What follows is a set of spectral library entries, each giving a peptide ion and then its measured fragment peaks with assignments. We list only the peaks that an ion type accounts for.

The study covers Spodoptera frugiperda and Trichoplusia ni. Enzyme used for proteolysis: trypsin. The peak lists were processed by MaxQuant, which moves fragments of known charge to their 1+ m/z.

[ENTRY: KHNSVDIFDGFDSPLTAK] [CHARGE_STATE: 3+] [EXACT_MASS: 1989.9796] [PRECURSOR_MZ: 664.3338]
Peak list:
120.081   92 "immonium F"
129.102   7 "y1-H2O+"
147.113   14 "y1+"
201.123   15 "y2-NH3+"
235.108   7 "internal-FD-CO"
263.102   17 "internal-FD"
266.160   8 "b2+"
319.198   16 "y3+"
397.711   9 "b7++"
529.337   36 "y5+"
616.369   50 "y6+"
681.332   100 "b6+"
731.393   67 "y7+"
777.397   8 "b7-NH3+"
794.417   56 "b7+"
878.454   14 "y8+"
935.490   64 "y9+"
1050.505   73 "y10+"
1113.533   18 "b10+"
1197.594   9 "y11+"
Conf.: 99%

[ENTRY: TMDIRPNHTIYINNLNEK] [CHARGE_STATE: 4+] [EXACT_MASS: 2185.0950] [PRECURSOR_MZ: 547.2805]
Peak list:
129.103   8 "y1-H2O+"
136.076   50 "immonium Y"
147.113   11 "y1+"
205.101   36 "a2+"
233.095   9 "b2+"
258.146   8 "y2-H2O+"
390.199   29 "y3+"
483.235   27 "b8++"
503.284   21 "y4+"
617.326   43 "y5+"
731.368   72 "y6+"
844.456   9 "y7+"
990.482   10 "y8-NH3+"
1007.513   28 "y8+"
1048.502   94 "b9-H2O+"
1066.507   100 "b9+"
1161.582   50 "b10-H2O+"
1179.598   45 "b10+"
1342.650   66 "b11+"
Conf.: 99%